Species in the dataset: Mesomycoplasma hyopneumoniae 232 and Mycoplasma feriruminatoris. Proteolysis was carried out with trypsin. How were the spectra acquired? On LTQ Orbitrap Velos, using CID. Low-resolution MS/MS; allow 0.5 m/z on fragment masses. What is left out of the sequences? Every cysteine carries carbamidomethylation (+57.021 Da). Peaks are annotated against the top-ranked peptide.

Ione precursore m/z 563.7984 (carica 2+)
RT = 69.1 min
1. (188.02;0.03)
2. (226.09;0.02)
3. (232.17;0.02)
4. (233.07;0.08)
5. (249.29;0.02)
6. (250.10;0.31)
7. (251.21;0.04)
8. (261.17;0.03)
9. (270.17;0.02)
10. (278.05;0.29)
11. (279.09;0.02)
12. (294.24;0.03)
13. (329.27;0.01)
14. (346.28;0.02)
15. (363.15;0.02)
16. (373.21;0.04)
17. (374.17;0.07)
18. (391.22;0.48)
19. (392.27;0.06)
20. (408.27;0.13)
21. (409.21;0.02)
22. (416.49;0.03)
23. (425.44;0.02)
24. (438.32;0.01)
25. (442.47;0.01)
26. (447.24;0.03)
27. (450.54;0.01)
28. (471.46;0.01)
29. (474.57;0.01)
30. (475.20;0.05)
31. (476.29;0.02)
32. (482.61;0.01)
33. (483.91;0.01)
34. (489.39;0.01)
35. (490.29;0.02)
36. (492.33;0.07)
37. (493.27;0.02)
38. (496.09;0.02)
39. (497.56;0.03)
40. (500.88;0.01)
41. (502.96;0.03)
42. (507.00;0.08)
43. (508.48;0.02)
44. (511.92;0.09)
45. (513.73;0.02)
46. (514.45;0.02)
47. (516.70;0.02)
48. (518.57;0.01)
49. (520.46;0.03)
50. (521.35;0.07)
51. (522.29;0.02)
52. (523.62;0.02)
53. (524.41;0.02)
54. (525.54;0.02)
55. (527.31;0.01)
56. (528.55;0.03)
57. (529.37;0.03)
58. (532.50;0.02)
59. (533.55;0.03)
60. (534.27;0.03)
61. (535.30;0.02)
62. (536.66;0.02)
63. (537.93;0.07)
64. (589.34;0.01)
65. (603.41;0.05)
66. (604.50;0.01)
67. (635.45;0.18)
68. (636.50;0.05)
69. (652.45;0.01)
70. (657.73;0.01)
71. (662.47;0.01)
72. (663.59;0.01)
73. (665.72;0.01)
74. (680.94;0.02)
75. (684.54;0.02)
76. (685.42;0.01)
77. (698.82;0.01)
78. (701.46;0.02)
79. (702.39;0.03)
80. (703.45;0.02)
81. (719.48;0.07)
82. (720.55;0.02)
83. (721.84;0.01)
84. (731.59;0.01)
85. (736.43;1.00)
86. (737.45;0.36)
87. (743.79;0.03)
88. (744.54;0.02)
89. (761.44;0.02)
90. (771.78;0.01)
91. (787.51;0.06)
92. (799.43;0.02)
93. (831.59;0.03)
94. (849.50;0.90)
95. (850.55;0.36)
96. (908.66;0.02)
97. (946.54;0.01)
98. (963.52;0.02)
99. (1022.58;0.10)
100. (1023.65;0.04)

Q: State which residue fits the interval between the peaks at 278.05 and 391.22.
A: Taking the difference yields 113.17, in agreement with leucine or isoleucine (L/I), residue mass 113.08.

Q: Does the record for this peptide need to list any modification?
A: None.

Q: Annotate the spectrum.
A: y2 +FK 294.24 | y3 +N 408.27 | y4 +I 521.35 | y5 +N 635.45 | y6 +T 736.43 | y7 +I 849.50 | y8²⁺ +Y 507.00 | b2 +NY 278.05 | b3 +I 391.22 | b4 +T 492.33 | y7-H2O 831.59 | b2-NH3 261.17 | b3-H2O 373.21 | b3-NH3 374.17 | b4-NH3 475.20 | b6-NH3 702.39 | a2 250.10 | b3 iso1 392.27 | y3 iso1 409.21 | b4-NH3 iso1 476.29 | b4 iso1 493.27 | y4 iso1 522.29 | y5 iso1 636.50 | b6-NH3 iso1 703.45 | y6 iso1 737.45 | y7 iso1 850.55

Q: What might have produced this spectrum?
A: NYITNINFK (99%)

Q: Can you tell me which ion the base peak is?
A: The peak at m/z 736.43 comes from y6, that is, the last 6 residues (TNINFK), charge 1+.